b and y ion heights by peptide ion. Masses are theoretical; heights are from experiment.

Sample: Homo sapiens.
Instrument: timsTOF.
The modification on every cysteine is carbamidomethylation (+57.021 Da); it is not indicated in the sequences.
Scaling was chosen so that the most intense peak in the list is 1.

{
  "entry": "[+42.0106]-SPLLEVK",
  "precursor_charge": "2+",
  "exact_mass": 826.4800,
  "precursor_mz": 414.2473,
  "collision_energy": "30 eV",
  "ions": [
  {"mz": 227.10, "intensity": 0.30, "ion": "b2"},
  {"mz": 246.18, "intensity": 0.07, "ion": "y2"},
  {"mz": 340.19, "intensity": 1.00, "ion": "b3"},
  {"mz": 453.27, "intensity": 0.12, "ion": "b4"},
  {"mz": 488.31, "intensity": 0.08, "ion": "y4"},
  {"mz": 582.31, "intensity": 0.28, "ion": "b5"},
  {"mz": 601.39, "intensity": 0.16, "ion": "y5"},
  {"mz": 681.38, "intensity": 0.09, "ion": "b6"}
]
}

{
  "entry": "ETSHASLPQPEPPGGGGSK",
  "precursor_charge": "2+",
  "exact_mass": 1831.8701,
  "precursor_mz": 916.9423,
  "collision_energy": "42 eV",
  "ions": [
  {"mz": 526.23, "intensity": 0.64, "ion": "b5"},
  {"mz": 656.34, "intensity": 1.00, "ion": "y8"},
  {"mz": 726.34, "intensity": 0.60, "ion": "b7"},
  {"mz": 882.43, "intensity": 0.71, "ion": "y10"},
  {"mz": 1107.54, "intensity": 0.60, "ion": "y12"},
  {"mz": 1177.55, "intensity": 0.73, "ion": "b11"}
]
}

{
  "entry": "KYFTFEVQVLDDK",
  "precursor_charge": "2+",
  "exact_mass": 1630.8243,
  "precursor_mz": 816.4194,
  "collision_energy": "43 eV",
  "ions": [
  {"mz": 439.23, "intensity": 0.75, "ion": "b3"},
  {"mz": 490.25, "intensity": 0.33, "ion": "y4"},
  {"mz": 540.28, "intensity": 0.92, "ion": "b4"},
  {"mz": 687.35, "intensity": 1.00, "ion": "b5"},
  {"mz": 816.39, "intensity": 0.72, "ion": "b6"},
  {"mz": 816.45, "intensity": 0.84, "ion": "y7"},
  {"mz": 1043.52, "intensity": 0.58, "ion": "b8"},
  {"mz": 1193.60, "intensity": 0.87, "ion": "y10"}
]
}

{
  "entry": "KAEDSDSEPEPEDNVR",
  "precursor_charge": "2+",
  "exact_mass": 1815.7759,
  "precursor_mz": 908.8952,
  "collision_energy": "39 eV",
  "ions": [
  {"mz": 531.24, "intensity": 0.34, "ion": "b5"},
  {"mz": 729.35, "intensity": 0.16, "ion": "y6"},
  {"mz": 862.34, "intensity": 1.00, "ion": "b8"},
  {"mz": 955.45, "intensity": 0.93, "ion": "y8"},
  {"mz": 959.40, "intensity": 0.88, "ion": "b9"},
  {"mz": 1088.44, "intensity": 0.46, "ion": "b10"}
]
}

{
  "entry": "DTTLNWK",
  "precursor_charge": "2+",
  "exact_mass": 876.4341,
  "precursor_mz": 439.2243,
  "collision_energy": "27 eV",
  "ions": [
  {"mz": 217.08, "intensity": 0.71, "ion": "b2"},
  {"mz": 333.19, "intensity": 0.52, "ion": "y2"},
  {"mz": 447.24, "intensity": 0.82, "ion": "y3"},
  {"mz": 560.32, "intensity": 1.00, "ion": "y4"},
  {"mz": 661.37, "intensity": 0.62, "ion": "y5"}
]
}